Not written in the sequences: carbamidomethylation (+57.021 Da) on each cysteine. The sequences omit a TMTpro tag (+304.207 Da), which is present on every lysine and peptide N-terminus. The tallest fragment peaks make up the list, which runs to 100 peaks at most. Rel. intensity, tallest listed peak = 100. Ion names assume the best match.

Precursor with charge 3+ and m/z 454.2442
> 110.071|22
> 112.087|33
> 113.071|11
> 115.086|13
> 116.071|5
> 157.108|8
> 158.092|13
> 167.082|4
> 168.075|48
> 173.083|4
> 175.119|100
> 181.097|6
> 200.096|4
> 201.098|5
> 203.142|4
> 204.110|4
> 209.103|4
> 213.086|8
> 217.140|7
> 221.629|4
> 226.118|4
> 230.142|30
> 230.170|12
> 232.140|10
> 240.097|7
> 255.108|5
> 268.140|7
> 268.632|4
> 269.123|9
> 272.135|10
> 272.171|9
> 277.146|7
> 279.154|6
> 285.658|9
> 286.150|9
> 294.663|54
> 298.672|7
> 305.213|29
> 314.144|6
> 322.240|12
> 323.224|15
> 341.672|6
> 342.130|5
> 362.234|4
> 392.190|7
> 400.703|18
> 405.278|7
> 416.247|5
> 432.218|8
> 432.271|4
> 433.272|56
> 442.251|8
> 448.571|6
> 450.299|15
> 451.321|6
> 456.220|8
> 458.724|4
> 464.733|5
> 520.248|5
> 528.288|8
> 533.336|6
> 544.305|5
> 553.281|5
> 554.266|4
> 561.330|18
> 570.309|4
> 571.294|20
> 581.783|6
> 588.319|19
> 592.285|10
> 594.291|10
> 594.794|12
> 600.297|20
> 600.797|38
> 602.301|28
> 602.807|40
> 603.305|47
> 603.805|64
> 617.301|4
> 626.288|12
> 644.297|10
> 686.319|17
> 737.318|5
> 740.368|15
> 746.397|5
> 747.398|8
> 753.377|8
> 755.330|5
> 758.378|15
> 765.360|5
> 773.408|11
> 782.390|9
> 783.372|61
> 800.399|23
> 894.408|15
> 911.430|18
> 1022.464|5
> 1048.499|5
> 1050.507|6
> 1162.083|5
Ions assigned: R-NH3 immonium 112.087 | y_1-H2O 157.108 | y_1-NH3 158.092 | y_1 175.119 | y_3-NH3^2+ 221.629 | y_3^2+ 230.142 | y_4-H2O^2+ 285.658 | y_4-NH3^2+ 286.150 | y_4^2+ 294.663 | intact tag 305.213 | PDE internal 342.130 | y_6-NH3^2+ 392.190 | y_6^2+ 400.703 | a_1 405.278 | b_1 433.272 | y_3-NH3 442.251 | p-NH3^3+ 448.571 | y_7-NH3^2+ 456.220 | y_7^2+ 464.733 | a_2 533.336 | b_2-NH3 544.305 | b_2 561.330 | y_4-H2O 570.309 | y_4-NH3 571.294 | y_4 588.319 | PDEQR internal 626.288 | y_5-NH3 686.319 | b_4 773.408 | y_6-H2O 782.390 | y_6-NH3 783.372 | y_6 800.399 | y_7-NH3 911.430
Ranking:
1. QQPDEQRR (good, 95%)
Elemental formula: C49[13C]7H94N18[15N]2O19
Calculated monoisotopic mass: 1359.7180 Da
Mass error: -5.3 ppm
Backbone bonds with an ion: 5 of 7
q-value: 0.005
From protein: Heterogeneous nuclear ribonucleoprotein L (HNRNPL, P14866)
Organism: Homo sapiens

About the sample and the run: The biological material was derived from Homo sapiens. Enzymatic digestion was performed using trypsin. The mass spectrometer used was Orbitrap Exploris 480, with HCD as the fragmentation method.